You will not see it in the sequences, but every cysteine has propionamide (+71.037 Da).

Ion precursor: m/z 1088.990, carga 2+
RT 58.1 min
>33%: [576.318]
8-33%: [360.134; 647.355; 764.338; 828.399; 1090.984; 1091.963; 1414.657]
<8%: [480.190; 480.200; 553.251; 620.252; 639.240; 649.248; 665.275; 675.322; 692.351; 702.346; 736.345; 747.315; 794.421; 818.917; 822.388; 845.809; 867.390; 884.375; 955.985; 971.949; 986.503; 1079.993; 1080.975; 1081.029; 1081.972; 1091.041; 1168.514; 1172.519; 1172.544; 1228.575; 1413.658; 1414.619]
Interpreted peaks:
ion	m/z
int ACN	360.134
b4	480.190
y5	576.318
y6	647.355
b6	665.275
a7	736.345
b7-NH3	747.315
b7	764.338
y7	794.421
y18^2	971.949
parent-H2O^2	1079.993
y11	1228.575
y13	1413.658
y13 M+1	1414.657
Assignment: YAACNAVGQM(+15.99)ATDFAPGFQK
Certainty: 90%
Molecular formula: C95H141N25O30S2; Share of listed intensity explained: 53%; Protein's organism: Homo sapiens; Residues the ladder does not order: Y1-A2, A3-C4, N5-A6, G8-Q9, M10-D13, P16-K20

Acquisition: Sample organism: Homo sapiens. The sample: material: cerebral cortex; clinical group: Alzheimer disease; extract: sarkosyl-insoluble fraction. Digest: trypsin. Mass spectrometer used: timsTOF Pro.